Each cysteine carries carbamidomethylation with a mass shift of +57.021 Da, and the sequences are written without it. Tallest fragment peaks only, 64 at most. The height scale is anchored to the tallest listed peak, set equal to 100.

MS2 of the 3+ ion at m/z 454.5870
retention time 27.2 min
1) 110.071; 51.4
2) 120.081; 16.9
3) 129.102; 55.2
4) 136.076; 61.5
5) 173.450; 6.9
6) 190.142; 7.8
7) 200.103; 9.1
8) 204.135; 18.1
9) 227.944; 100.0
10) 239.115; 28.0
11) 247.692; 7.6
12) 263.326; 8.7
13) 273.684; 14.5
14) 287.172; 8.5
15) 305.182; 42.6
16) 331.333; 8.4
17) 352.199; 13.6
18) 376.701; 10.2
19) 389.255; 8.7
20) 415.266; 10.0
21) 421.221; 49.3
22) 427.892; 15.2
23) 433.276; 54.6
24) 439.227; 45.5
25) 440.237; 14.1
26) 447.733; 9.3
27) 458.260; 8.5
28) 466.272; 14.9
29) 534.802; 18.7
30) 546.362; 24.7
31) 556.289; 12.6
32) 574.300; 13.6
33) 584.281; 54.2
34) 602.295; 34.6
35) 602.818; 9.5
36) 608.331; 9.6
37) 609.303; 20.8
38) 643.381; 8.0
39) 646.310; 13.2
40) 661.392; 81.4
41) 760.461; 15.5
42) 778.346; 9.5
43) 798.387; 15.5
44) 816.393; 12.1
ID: HTLSYVDIKTGK [99%]
Mods: none; Chemical formula: C61H100N16O19; Mass error: +3.0 ppm; Cleavages seen: 10 of 11; Precursor neutral mass: 1360.739 Da; Order taken from the database: H1-T2
Peak assignments: 110.071 (immonium H) | 129.102 (y1-H2O) | 136.076 (immonium Y) | 204.135 (y2) | 239.115 (b2) | 273.684 (y5(2+)) | 287.172 (y3-H2O) | 305.182 (y3) | 352.199 (b3) | 415.266 (y4-H2O) | 421.221 (b4-H2O) | 433.276 (y4) | 439.227 (b4) | 458.260 (int DIKT) | 546.362 (y5) | 574.300 (a5) | 584.281 (b5-H2O) | 602.295 (b5) | 608.331 (b11(2+)) | 643.381 (y6-H2O) | 661.392 (y6) | 760.461 (y7) | 798.387 (b7-H2O) | 816.393 (b7)

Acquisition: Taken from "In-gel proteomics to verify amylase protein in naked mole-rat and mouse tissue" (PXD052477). Species listed for the study: Mus musculus and Heterocephalus glaber. Conditions of this sample: extract: in-gel tryptic digest. Protein cleavage by trypsin. Fragmentation by HCD; spectra measured on Orbitrap Exploris 480.